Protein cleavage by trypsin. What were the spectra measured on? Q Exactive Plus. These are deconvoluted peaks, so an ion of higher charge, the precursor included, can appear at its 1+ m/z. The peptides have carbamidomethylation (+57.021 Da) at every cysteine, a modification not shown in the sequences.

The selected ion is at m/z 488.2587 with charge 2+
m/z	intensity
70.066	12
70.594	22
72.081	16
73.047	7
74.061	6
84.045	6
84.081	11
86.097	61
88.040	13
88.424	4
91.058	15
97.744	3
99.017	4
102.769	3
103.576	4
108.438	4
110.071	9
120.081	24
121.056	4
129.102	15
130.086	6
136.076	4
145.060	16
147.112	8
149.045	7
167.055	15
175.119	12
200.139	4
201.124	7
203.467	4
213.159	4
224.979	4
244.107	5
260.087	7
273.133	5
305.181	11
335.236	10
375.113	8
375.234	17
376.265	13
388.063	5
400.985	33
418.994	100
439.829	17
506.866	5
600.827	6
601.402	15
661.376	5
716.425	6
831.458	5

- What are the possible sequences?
  1) SGDDIIVTR: 98%

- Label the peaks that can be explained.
  175.119 y1; 375.234 y3; 601.402 y5; 716.425 y6; 831.458 y7; 145.060 b2; 260.087 b3; 375.113 b4; 72.081 imm(V); 74.061 imm(T); 86.097 imm(L/I); 88.040 imm(D)

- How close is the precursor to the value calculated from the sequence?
  The mass error is -0.4 ppm, as the calculated m/z is 488.2589.

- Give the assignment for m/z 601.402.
  The ion observed at m/z 601.402 is y5. It represents the last 5 residues (IIVTR), charge 1+.

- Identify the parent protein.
  Dipeptidyl aminopeptidase/acylaminoacyl peptidase (SAMN05444388_111135, A0A1M5THK4), residues 328 to 336; the same sequence is also encoded elsewhere (other genes: 1).

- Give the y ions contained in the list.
  y1, y3, y5, y6 and y7.